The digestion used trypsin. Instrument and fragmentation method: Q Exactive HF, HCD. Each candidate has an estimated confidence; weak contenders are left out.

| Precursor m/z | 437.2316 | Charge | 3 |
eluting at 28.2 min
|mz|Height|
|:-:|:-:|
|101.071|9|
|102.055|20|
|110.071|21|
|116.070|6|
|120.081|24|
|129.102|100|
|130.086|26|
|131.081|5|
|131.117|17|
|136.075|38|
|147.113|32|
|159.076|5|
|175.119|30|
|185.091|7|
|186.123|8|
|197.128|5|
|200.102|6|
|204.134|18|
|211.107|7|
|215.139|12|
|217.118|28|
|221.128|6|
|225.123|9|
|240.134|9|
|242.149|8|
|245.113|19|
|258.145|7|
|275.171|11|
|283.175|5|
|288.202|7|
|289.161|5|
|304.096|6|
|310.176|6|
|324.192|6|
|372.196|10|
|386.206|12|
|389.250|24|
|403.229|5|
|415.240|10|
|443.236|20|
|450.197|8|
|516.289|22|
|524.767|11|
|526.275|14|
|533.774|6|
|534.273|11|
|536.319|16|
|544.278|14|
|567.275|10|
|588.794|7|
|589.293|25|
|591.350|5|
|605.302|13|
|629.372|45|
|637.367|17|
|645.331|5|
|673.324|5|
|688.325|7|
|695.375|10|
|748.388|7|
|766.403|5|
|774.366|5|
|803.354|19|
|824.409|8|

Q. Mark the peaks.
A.
175.119	y1
288.202	y2
389.250	y3
536.319	y4
637.367	y5
766.403	y6
372.196	b4
443.236	b5
544.278	b6
673.324	b7
774.366	b8
186.123	y3-H2O^2+
310.176	y5-H2O^2+
748.388	y6-H2O
526.275	b6-H2O
415.240	a5
516.289	a6
645.331	a7
102.055	immonium E
120.081	immonium F

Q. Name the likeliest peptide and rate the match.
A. RGTGATETFTIR (confidence 0.99)